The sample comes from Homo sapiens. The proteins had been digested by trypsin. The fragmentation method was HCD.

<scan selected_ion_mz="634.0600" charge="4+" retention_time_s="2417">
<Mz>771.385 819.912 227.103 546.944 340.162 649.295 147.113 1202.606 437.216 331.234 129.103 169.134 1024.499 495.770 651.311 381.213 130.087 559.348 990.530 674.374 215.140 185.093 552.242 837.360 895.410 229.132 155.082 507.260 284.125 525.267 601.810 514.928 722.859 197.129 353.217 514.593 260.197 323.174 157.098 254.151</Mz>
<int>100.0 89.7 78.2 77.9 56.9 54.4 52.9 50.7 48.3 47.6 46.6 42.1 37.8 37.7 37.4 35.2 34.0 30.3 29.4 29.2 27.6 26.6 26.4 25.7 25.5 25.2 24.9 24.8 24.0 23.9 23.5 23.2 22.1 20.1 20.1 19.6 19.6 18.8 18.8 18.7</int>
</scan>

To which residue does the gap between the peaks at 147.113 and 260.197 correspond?
The peaks are 113.084 apart, matching leucine or isoleucine (L/I) with residue mass 113.084.

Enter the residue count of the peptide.
26 residues in total.

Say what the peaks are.
y1-H2O 129.103, y1-NH3 130.087, y1 147.113, internal-GP 155.082, a2 157.098, internal-PV-CO 169.134, b2 185.093, internal-PV 197.129, internal-PE 227.103, a3 254.151, y2 260.197, internal-GPE 284.125, y3 331.234, internal-PGGQ 340.162, a4 353.217, b4 381.213, internal-PPGGQ 437.216, y9++ 495.770, b6-H2O 507.260, y15+++ 514.593, y15+++ iso1 514.928, b6 525.267, y16+++ 546.944, internal-PGGQPD 552.242, y5 559.348, y11++ 601.810, b8-H2O 651.311, y6 674.374, y14++ 722.859, y15++ 771.385, y16++ 819.912, b10 895.410, y9 990.530, y11 1202.606

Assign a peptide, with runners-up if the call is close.
PSPVGSSGPEPPGGQPDGMKDLDAIK
Posterior probability: 0.99
Competing matches: nothing close

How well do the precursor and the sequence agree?
theoretical_mz=634.0614; error=-2.3 ppm.

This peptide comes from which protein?
CUGBP Elav-like family member 5 (CELF5, Q8N6W0), residues 21 to 46.

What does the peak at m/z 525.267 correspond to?
The identity of the m/z 525.267 peak is b6: the first 6 residues (PSPVGS), charge 1+.

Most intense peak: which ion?
At m/z 771.385 the ion is y15++, which denotes the last 15 residues (PGGQPDGMKDLDAIK), charge 2+.